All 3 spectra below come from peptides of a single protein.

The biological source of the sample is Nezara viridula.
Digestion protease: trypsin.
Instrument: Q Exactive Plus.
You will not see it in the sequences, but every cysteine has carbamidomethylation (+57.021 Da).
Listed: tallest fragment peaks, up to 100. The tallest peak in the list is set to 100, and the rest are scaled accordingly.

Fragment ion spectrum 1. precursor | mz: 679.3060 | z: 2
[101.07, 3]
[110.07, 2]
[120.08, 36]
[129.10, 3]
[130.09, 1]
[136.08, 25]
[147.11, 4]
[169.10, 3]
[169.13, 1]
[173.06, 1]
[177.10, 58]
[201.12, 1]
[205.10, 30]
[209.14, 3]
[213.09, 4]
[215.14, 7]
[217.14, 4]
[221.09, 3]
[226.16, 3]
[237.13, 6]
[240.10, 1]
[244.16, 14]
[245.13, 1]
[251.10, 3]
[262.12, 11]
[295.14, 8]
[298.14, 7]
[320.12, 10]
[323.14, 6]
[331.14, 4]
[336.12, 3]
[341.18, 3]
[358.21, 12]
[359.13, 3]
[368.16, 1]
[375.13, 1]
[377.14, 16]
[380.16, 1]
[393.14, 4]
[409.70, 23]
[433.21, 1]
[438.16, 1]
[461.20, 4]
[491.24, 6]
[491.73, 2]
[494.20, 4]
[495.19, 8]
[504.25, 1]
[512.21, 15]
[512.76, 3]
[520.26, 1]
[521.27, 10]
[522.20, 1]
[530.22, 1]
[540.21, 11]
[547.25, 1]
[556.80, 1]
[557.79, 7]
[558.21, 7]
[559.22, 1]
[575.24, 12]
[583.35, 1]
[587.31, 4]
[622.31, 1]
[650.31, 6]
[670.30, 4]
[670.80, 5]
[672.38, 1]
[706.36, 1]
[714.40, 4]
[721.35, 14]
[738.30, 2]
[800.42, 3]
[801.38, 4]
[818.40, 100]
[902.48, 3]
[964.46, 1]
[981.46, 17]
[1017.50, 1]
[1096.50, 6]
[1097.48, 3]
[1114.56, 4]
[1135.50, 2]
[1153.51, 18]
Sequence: GFGDYPAEYNPK [99%]
Peak labels:
- y1, 147.11
- y2, 244.16
- y3, 358.21
- y4, 521.27
- y5, 650.31
- y6, 721.35
- y7, 818.40
- y7(2+), 409.70
- y8, 981.46
- y8(2+), 491.24
- y9, 1096.50
- y10, 1153.51
- b2, 205.10
- b3, 262.12
- b4, 377.14
- b5, 540.21
- y1-H2O, 129.10
- y1-NH3, 130.09
- y2-H2O, 226.16
- y3-NH3, 341.18
- y7-NH3, 801.38
- y10-H2O, 1135.50
- b4-H2O, 359.13
- b5-H2O, 522.20
- a2, 177.10
- a5, 512.21
- parent-H2O(2+), 670.30
- parent-NH3(2+), 670.80
- int PA, 169.10
- int GD, 173.06
- int PAE, 298.14
- int FGD, 320.12
- int GDY, 336.12
- int YPAE, 461.20
- int PAEYN, 575.24
- immonium F, 120.08
- immonium Y, 136.08

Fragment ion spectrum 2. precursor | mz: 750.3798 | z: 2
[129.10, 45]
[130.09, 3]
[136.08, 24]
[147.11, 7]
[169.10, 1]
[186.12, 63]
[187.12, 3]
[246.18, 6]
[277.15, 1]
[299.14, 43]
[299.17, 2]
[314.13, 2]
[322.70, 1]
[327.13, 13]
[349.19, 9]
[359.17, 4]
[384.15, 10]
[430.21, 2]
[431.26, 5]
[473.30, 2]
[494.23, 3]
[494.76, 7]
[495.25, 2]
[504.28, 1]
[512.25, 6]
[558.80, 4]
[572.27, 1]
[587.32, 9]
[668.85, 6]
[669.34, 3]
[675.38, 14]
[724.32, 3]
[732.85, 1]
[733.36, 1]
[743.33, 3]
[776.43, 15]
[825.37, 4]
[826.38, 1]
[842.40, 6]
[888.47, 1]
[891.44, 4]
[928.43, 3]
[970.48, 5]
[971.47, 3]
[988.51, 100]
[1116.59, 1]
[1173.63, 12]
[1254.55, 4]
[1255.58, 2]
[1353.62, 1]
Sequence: YYGKPDTPFGQVK [99%]
Peak labels:
- y1, 147.11
- y2, 246.18
- y4, 431.26
- y6, 675.38
- y7, 776.43
- y8, 891.44
- y9, 988.51
- y9(2+), 494.76
- y10, 1116.59
- y10(2+), 558.80
- y11, 1173.63
- y11(2+), 587.32
- y12(2+), 668.85
- b2, 327.13
- b3, 384.15
- b4, 512.25
- b6, 724.32
- b7, 825.37
- b11, 1254.55
- y1-H2O, 129.10
- y1-NH3, 130.09
- y9-H2O, 970.48
- y9-NH3, 971.47
- b4-H2O, 494.23
- a2, 299.14
- int GK, 186.12
- int PDT, 314.13
- int YGK, 349.19
- int PFGQ, 430.21
- immonium Y, 136.08
- int GK iso1, 187.12

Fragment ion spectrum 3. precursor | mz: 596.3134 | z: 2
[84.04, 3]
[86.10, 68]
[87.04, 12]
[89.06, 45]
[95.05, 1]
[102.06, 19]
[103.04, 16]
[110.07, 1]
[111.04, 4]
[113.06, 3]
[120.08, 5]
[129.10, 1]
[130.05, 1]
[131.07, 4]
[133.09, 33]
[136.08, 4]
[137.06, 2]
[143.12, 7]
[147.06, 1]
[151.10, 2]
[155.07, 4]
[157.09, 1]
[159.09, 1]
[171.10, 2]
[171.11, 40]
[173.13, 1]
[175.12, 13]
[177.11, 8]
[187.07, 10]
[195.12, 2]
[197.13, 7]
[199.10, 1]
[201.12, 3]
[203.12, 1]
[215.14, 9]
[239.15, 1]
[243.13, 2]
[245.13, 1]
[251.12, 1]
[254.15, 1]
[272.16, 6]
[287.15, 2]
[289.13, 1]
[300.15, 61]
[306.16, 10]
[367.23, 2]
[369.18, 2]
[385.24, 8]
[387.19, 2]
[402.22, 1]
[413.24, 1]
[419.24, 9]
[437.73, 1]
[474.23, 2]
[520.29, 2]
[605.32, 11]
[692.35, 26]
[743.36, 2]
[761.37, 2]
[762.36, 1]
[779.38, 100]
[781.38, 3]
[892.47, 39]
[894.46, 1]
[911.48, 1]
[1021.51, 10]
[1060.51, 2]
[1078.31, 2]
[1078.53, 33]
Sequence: LGEISSWLMR [99%]
Peak labels:
- y1, 175.12
- y2, 306.16
- y3, 419.24
- y4, 605.32
- y5, 692.35
- y6, 779.38
- y7, 892.47
- y8, 1021.51
- y9, 1078.53
- b2, 171.11
- b3, 300.15
- b4, 413.24
- y2-NH3, 289.13
- y3-NH3, 402.22
- y6-H2O, 761.37
- y6-NH3, 762.36
- y9-H2O, 1060.51
- a2, 143.12
- a3, 272.16
- a4, 385.24
- int IS-CO, 173.13
- int GE, 187.07
- int IS, 201.12
- int EI-CO, 215.14
- int EI, 243.13
- int LM, 245.13
- int GEIS, 387.19
- int ISSW, 474.23
- immonium E-H2O, 84.04
- immonium L/I, 86.10
- immonium E, 102.06
- immonium W, 159.09

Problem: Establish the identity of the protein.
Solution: ATP synthase subunit f, mitochondrial (NEZAVI_LOCUS7184, A0A9P0H8Q5).

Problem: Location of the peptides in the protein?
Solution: GFGDYPAEYNPK (2-13), YYGKPDTPFGQVK (23-35), LGEISSWLMR (36-45).

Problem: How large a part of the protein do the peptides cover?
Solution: 35 of the 107 residues, or 33%.